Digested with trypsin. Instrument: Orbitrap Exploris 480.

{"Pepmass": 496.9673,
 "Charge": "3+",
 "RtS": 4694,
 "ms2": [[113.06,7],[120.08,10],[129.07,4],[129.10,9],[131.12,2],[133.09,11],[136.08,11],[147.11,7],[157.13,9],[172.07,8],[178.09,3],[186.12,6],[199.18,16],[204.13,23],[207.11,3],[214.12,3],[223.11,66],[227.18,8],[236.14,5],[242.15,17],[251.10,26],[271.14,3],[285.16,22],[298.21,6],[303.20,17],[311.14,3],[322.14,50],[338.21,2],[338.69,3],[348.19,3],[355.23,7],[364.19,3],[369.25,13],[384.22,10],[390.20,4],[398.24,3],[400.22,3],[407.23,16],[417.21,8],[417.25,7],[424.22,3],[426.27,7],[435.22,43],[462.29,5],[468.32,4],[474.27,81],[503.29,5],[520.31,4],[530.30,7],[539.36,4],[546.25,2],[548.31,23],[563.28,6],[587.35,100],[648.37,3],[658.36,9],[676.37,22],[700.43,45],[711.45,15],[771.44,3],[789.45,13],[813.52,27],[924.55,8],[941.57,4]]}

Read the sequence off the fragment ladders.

Precursor at m/z 496.9673 and 3+, hence neutral mass 1487.880 Da.

y-ion series, C-terminus onward, starting at 19.018 (water plus a proton):
y1 147.11: +128.09 = K
y2 204.13: +57.02 = G
y3 303.20: +99.07 = V
y4 417.25: +114.05 = N
y5 474.27: +57.02 = G
y6 587.35: +113.08 = L/I
y7 700.43: +113.08 = L/I
y8 813.52: +113.09 = L/I
y9 941.57: +128.05 = Q
The last y ion falls 547.32 short of MH+, which corresponds to a stretch that the mass alone does not identify

b series | from N-terminus | start H+ (1.007):
b2 251.10: +250.09 = maybe S + Y; order not shown
b3 322.14: +71.04 = A
b4 435.22: +113.08 = L/I
b5 548.31: +113.09 = L/I
b6 676.37: +128.06 = Q
b7 789.45: +113.08 = L/I

The steps fix [250.09 Da]ALLQLLLGNVGK, where a mass stands for residues that they leave open. Read L as L or I.

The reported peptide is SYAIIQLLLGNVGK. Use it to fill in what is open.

250.09: SY, 250.095 by calculation
Calculated mass 1487.871 Da; observed 1487.880 Da.

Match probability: 0.90
Matched peaks: 129.10: y(1)-H2O; 136.08: Y immonium; 147.11: y(1); 172.07: int. GN; 186.12: y(2)-H2O; 199.18: int. II-CO; 204.13: y(2); 214.12: int. NV; 223.11: a(2); 227.18: int. II; 242.15: int. IQ; 251.10: b(2); 271.14: int. GNV; 285.16: int. LGN; 298.21: int. AII; 303.20: y(3); 322.14: b(3); 348.19: int. YAI; 355.23: int. IIQ; 384.22: int. LGNV; 398.24: int. LLGN; 400.22: y(4)-NH3; 407.23: a(4); 417.21: b(4)-H2O; 417.25: y(4); 426.27: int. AIIQ; 435.22: b(4); 468.32: int. IIQL; 474.27: y(5); 520.31: a(5); 530.30: b(5)-H2O; 548.31: b(5); 587.35: y(6); 648.37: a(6); 658.36: b(6)-H2O; 676.37: b(6); 700.43: y(7); 771.44: b(7)-H2O; 789.45: b(7); 813.52: y(8); 924.55: y(9)-NH3; 941.57: y(9)